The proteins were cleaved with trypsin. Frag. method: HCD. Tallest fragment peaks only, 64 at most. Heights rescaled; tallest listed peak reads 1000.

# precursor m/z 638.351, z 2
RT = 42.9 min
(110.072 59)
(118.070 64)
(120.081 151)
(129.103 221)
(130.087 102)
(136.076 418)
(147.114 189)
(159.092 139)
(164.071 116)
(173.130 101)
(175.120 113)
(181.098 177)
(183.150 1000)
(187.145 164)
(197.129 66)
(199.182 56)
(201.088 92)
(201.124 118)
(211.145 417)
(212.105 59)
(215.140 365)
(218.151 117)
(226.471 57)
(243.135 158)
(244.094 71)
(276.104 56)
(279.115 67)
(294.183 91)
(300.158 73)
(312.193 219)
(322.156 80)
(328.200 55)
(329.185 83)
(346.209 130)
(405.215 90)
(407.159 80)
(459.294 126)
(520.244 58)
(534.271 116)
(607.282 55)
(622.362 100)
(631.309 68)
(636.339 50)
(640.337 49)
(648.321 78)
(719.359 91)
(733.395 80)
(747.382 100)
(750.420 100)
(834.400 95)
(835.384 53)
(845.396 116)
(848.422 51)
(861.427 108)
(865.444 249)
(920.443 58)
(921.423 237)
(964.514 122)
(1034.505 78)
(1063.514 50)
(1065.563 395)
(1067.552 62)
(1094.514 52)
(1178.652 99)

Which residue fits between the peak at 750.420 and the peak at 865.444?
The interval measures 115.024 and matches aspartate (D), residue mass 115.027.

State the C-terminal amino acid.
Lysine (K)

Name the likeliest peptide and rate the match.
PLTVDQYLQAK (almost certain, 99%)

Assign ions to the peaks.
129.103 (y1-H2O); 130.087 (y1-NH3); 136.076 (Y immonium); 147.114 (y1); 183.150 (a2); 187.145 (int(LT-CO)); 197.129 (int(LT-H2O)); 201.124 (y2-NH3); 211.145 (b2); 215.140 (int(LT)); 218.151 (y2); 244.094 (int(DQ)); 294.183 (b3-H2O); 312.193 (b3); 328.200 (y3-H2O); 329.185 (y3-NH3); 346.209 (y3); 405.215 (int(QYL)); 407.159 (int(DQY)); 459.294 (y4); 520.244 (int(DQYL)); 622.362 (y5); 636.339 (b6-H2O); 733.395 (y6-NH3); 750.420 (y6); 848.422 (y7-NH3); 865.444 (y7); 964.514 (y8); 1065.563 (y9); 1178.652 (y10)

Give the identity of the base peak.
The peak at m/z 183.150 comes from a2, that is, the first 2 residues (PL), charge 1+, minus CO.

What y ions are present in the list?
y1, y2, y3, y4, y5, y6, y7, y8, y9 and y10.

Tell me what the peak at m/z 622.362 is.
That's y5 at m/z 622.362, in other words the last 5 residues (YLQAK), charge 1+.